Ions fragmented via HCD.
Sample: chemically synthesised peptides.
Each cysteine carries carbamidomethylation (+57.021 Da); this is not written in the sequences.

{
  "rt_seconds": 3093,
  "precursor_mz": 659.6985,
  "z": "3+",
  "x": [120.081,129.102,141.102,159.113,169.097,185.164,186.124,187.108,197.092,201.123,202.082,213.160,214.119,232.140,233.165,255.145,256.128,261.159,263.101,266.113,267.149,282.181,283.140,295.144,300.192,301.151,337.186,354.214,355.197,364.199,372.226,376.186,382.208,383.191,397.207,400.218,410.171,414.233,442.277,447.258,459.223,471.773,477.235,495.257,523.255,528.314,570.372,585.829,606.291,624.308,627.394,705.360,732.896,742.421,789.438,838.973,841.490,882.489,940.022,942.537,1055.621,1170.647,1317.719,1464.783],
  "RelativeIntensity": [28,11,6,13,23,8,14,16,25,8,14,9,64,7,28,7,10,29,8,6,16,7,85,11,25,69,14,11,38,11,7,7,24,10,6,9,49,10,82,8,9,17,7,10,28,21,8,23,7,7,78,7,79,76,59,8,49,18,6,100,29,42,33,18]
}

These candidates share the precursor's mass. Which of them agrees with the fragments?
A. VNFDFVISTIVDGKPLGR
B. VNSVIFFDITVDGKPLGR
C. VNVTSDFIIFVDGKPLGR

VNSVIFFDITVDGKPLGR, labeled B.

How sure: secure, 99%
Assignments: 120.081 is imm(F); 159.113 is SV-CO internal; 169.097 is SV-H2O internal; 185.164 is VI-CO internal; 186.124 is a2; 187.108 is SV internal; 197.092 is b2-NH3; 201.123 is TV internal; 202.082 is NS internal; 213.160 is VI internal; 214.119 is b2; 232.140 is y2; 233.165 is IF-CO internal; 261.159 is IF internal; 263.101 is FD internal; 267.149 is FF-CO internal; 282.181 is SVI-H2O internal; 283.140 is b3-H2O; 295.144 is FF internal; 300.192 is SVI internal; 301.151 is b3; 372.226 is a4; 376.186 is FDI internal; 382.208 is b4-H2O; 383.191 is b4-NH3; 400.218 is b4; 410.171 is FFD internal; 414.233 is NSVI internal; 442.277 is y4; 447.258 is SVIF internal; 471.773 is y9 2+; 477.235 is FDIT internal; 523.255 is IFFD internal; 528.314 is y10 2+; 570.372 is y5; 585.829 is y11 2+; 627.394 is y6; 732.896 is y13 2+; 742.421 is y7; 789.438 is y14 2+; 838.973 is y15 2+; 841.490 is y8; 882.489 is y16 2+; 942.537 is y9; 1055.621 is y10; 1170.647 is y11; 1317.719 is y12; 1464.783 is y13